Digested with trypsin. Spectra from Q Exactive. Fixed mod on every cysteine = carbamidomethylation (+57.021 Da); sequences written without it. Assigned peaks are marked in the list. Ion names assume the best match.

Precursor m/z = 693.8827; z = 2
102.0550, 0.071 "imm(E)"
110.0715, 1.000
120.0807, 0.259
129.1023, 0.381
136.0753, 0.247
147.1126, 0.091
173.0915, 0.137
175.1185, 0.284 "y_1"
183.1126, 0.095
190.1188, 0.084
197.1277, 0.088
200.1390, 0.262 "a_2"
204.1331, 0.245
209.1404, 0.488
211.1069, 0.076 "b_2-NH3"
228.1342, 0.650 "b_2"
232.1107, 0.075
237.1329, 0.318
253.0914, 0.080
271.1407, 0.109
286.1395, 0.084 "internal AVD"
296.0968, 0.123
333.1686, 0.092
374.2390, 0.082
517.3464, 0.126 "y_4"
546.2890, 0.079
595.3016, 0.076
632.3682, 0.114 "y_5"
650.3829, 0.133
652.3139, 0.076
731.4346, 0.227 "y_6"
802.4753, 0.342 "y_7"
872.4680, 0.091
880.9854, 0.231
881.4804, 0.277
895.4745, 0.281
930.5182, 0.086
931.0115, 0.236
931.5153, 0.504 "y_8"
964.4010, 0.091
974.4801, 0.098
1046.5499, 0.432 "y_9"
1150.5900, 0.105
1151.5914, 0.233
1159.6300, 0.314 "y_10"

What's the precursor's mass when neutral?
Using (m/z − 1.00728) × 2, the mass is 1385.751 Da.

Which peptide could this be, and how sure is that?
LNLDEAVDTLKR (99%)